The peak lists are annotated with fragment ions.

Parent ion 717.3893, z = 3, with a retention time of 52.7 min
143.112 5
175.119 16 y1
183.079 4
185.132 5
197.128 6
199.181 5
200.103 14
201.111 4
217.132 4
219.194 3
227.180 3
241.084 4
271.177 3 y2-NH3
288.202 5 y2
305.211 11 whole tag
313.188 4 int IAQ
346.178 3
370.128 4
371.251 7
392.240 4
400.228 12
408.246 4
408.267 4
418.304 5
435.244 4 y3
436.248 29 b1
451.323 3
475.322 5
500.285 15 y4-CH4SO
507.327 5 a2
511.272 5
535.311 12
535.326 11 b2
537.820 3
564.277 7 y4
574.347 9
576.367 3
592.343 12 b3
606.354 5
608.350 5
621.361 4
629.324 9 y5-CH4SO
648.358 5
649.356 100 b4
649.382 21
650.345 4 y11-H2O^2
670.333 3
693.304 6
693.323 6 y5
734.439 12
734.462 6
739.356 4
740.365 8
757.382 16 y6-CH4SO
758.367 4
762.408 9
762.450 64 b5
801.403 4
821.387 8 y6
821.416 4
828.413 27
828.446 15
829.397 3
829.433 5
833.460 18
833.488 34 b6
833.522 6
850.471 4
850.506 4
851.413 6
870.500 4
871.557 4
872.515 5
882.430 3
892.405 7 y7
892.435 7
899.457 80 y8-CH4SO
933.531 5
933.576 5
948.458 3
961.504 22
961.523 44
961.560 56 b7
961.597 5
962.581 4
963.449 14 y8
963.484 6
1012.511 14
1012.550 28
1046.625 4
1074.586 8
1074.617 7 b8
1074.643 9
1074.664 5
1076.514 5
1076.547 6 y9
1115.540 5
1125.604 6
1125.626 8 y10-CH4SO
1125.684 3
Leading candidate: (itraq8)-MVGGIAQIIAAQEEM(ox)LR (prob. 99%)
Formula: C85[13C]7H160N25[15N]O28S2
Calculated monoisotopic mass: 2149.1542 Da
Cleavages seen: 16 of 16
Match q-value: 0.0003
From protein: Talin 1 (TLN1, A0ABI7X3Y4)
Location: 2511-2527
Neutral mass: 2149.146 Da

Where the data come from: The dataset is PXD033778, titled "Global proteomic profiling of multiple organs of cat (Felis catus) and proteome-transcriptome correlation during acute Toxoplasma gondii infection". The material is from Felis catus. Experimental condition: time: 7 days post-infection. Protease: trypsin. Acquisition instrument: TripleTOF 5600.